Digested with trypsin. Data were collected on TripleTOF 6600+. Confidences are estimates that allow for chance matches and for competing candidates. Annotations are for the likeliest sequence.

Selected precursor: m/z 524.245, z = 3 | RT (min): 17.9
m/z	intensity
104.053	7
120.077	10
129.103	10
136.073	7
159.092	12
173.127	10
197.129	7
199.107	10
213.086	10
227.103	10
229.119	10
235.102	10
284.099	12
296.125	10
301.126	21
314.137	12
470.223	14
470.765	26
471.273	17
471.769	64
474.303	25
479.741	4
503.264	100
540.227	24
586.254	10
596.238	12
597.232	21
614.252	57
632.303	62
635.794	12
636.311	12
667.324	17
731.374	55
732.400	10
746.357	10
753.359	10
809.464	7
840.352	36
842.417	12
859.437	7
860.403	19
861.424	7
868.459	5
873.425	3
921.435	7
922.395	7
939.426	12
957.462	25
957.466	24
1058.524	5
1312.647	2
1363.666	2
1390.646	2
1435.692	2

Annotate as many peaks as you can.
503.26 is y4, 632.30 is y5, 731.37 is y6, 860.40 is y7, 957.47 is y8, 1058.52 is y9, 635.79 is y11^2, 301.13 is b2, 614.25 is b5, 840.35 is b7, 939.43 is b8, 129.10 is y1-18, 842.42 is y7-18, 470.22 is y8-18^2, 284.10 is b2-17, 596.24 is b5-18, 597.23 is b5-17, 922.40 is b8-17, 199.11 is int(TP), 213.09 is int(PD), 227.10 is int(PE), 229.12 is int(EV), 540.23 is int(PDTPE), 104.05 is imm. M, 159.09 is imm. W

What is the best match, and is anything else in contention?
1) WNPDTPEVEPQMK	high, 99%

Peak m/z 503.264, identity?
The peak at m/z 503.264 is assigned to y4, which represents the last 4 residues (PQMK), charge 1+.

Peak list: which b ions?
b2, b5, b7 and b8.

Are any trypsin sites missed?
None present.